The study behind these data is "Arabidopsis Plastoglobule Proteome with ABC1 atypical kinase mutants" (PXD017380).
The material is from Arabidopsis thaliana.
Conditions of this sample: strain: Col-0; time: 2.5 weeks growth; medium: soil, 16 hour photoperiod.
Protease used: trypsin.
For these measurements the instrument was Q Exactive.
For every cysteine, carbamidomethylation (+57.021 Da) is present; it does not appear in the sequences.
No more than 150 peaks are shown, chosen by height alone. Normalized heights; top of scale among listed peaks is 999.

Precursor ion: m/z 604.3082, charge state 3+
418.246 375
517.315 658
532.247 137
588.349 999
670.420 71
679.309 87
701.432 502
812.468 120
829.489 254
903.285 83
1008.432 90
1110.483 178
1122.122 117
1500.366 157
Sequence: VM[+15.9949]GLDFSSEQLAVAATR
Conf.: strong, 90%
Modified residues: oxidation on M2
Calculated mass: 1809.8931 Da
Precursor error: +5.3 ppm
Share of listed intensity explained: 86%
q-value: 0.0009
Measured neutral mass: 1809.903 Da
Residues whose order the peaks leave open: V1-D5, S7-E9, A14-R17
Fragment annotation: y4 (418.25), y5 (517.32), b5 (532.25), y6 (588.35), b6 (679.31), y7 (701.43), y8-NH3 (812.47), y8 (829.49), b10 (1110.48)